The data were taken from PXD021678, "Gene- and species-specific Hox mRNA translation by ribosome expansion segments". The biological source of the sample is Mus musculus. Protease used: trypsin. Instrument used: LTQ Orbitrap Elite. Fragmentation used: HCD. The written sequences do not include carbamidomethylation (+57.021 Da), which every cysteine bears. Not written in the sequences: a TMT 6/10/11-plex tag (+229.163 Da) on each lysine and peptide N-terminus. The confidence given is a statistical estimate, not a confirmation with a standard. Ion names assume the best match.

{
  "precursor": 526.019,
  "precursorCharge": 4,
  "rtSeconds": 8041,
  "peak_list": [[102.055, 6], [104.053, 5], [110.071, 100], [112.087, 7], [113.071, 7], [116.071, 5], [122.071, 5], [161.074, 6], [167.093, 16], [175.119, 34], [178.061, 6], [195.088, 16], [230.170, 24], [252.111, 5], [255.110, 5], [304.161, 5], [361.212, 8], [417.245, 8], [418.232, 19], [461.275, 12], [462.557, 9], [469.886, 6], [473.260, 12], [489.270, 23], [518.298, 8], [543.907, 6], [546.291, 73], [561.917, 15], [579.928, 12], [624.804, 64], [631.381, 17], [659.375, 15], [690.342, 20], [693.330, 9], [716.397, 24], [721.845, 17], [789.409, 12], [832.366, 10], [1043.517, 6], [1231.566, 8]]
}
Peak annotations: 175.119 [y1], 304.161 [y2], 417.245 [y3], 690.342 [y6], 789.409 [y7], 473.260 [y8^2], 624.804 [y11^2], 693.330 [y12^2], 462.557 [y12^3], 721.845 [y13^2], 361.212 [b1], 418.232 [b2], 489.270 [b3], 546.291 [b4], 659.375 [b5], 716.397 [b6], 1043.517 [y9-NH3], 1231.566 [y11-NH3], 461.275 [a3], 518.298 [a4], 631.381 [a5], 167.093 [internal-GH-CO], 195.088 [internal-GH], 252.111 [internal-GHG], 102.055 [imm E], 104.053 [imm M], 110.071 [imm H], 112.087 [imm R-NH3], 230.170 [whole tag]
Call: MGAGLGHGMDRVGSEIER
Confidence: 0.99
PTMs: only the fixed ones
Molecular formula: C83[13C]4H146N27[15N]O28S2
Calculated mass: 2100.0407 Da
Explained intensity: 87%
Backbone bonds with an ion: 13 of 17
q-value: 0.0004
From protein: Heterogeneous nuclear ribonucleoprotein M (Hnrnpm, Q9D0E1)
Position in protein: 418-435
Protein's organism: Mus musculus
Residues whose order the peaks leave open: G8-D10, G13-E15